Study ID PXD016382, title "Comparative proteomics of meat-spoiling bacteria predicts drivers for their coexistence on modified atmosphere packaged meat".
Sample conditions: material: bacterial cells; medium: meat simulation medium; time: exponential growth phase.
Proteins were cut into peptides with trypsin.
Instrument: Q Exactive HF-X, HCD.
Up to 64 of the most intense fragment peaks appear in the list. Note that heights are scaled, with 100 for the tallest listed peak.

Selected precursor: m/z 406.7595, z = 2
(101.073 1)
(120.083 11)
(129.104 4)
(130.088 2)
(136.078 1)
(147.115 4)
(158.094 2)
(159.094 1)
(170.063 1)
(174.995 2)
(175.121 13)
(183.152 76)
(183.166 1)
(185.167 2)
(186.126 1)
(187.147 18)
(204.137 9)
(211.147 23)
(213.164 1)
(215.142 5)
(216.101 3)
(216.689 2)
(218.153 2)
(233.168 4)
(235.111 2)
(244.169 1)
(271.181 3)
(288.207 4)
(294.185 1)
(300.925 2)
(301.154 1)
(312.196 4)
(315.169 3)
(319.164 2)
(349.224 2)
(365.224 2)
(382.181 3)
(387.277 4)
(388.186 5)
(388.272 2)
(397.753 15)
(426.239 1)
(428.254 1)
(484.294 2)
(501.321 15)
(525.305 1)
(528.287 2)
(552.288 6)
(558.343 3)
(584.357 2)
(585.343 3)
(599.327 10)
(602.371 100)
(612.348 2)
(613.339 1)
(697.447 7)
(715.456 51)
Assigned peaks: 175.121 y1, 288.207 y2, 387.277 y3, 501.321 y4, 602.371 y5, 715.456 y6, 211.147 b2, 312.196 b3, 426.239 b4, 158.094 y1-NH3, 271.181 y2-NH3, 484.294 y4-NH3, 584.357 y5-H2O, 585.343 y5-NH3, 697.447 y6-H2O, 349.224 y6-H2O 2+, 294.185 b3-H2O, 183.152 a2, 397.753 p-H2O 2+, 185.167 internal-VL-CO, 187.147 internal-LT-CO, 213.164 internal-VL, 215.142 internal-LT, 216.101 internal-TN, 315.169 internal-TNV, 428.254 internal-LTNV
Candidates: {"PLTNVLR": 0.99}
Modified residues: none | Molecular formula: C36H65N11O10 | Calculated monoisotopic mass: 811.4916 Da | Mass error: +15.8 ppm | Cleavages seen: 6 of 6 | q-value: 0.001 | From protein: Aspartyl/glutamyl-tRNA(Asn/Gln) amidotransferase subunit C (gatC, A0A1D2KBY5) | Position in protein: 58-64 | Observed mass: 811.504 Da